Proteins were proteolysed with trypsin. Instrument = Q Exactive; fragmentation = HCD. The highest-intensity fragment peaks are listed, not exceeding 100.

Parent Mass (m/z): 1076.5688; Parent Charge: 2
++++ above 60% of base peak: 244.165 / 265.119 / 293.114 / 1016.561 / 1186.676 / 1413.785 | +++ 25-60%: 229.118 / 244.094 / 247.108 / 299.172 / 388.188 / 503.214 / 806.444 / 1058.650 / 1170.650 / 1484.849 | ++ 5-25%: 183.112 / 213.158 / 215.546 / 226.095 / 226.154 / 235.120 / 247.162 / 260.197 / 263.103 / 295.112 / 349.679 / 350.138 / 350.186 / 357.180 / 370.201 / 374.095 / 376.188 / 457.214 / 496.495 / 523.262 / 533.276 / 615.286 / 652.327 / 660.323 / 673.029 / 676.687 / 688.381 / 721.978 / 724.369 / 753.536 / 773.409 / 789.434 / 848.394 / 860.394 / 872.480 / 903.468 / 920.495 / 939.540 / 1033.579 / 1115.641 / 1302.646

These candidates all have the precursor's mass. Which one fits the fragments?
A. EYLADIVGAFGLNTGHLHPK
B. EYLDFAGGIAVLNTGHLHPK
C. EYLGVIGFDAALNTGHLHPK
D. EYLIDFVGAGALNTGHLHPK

EYLDFAGGIAVLNTGHLHPK, listed as B.

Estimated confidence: very high, 99%
Marked peaks:
mz,ion
1186.676,y11
265.119,a2
1413.785,y14
244.165,y2
293.114,b2
1016.561,y9
388.188,b3-H2O
1484.849,y15
503.214,b4-H2O
299.172,int AGGI
229.118,int LD
1115.641,y10
688.381,y6
903.468,y8
789.434,y7
263.103,int DF
235.120,int HP
226.154,y2-H2O
376.188,int LDF
213.158,int VL